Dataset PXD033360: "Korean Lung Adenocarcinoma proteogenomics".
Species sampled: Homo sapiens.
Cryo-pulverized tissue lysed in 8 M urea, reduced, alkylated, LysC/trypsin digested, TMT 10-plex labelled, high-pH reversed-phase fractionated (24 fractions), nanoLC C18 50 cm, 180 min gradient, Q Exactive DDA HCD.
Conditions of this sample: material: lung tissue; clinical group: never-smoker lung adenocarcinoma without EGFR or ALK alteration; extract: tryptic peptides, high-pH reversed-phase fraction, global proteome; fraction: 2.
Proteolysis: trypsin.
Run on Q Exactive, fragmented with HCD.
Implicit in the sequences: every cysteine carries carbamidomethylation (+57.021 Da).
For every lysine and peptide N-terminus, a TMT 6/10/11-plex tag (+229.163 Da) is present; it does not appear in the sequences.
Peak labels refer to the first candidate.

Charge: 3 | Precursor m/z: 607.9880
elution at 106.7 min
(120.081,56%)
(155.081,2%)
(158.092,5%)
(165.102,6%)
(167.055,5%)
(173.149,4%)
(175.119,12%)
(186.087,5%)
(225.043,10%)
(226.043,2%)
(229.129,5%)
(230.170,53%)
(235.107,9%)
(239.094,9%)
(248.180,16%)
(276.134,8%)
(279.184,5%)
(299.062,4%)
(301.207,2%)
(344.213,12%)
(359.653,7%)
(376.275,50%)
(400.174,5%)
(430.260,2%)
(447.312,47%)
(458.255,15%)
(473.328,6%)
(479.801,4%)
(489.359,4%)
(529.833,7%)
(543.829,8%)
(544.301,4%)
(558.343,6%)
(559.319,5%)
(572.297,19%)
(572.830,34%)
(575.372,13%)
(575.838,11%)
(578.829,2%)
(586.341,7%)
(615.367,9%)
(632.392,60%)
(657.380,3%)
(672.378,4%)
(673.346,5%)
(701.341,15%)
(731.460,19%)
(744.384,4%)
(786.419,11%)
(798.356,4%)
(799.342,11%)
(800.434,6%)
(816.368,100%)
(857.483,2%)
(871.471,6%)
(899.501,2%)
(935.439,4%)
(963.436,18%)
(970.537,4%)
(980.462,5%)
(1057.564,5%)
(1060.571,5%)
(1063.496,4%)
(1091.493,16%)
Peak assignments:
y1 +K 376.28
y2 +A 447.31
y3 +Q 575.37
y4 +G 632.39
y5 +V 731.46
y6^2 +Q 430.26
b1 +N 344.21
b2 +N 458.26
b3 +N 572.30
b4 +E 701.34
b5 +D 816.37
b6 +F 963.44
b7 +Q 1091.49
y3-17 558.34
y4-17 615.37
b5-18 798.36
b5-17 799.34
a3 544.30
a4 673.35
a6 935.44
a7 1063.50
internal GQ-28 158.09
internal GQ 186.09
internal FQ 276.13
Imm-F 120.08
intact tag 230.17
Rank 1: NNNEDFQVGQAK (prob. 99%)
Chemical formula: C72[13C]8H126N20[15N]2O26
Monoisotopic mass: 1820.9423 Da
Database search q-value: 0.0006
Protein's organism: Homo sapiens
Neutral mass: 1820.942 Da
Peptide ends: one end was not made by the enzyme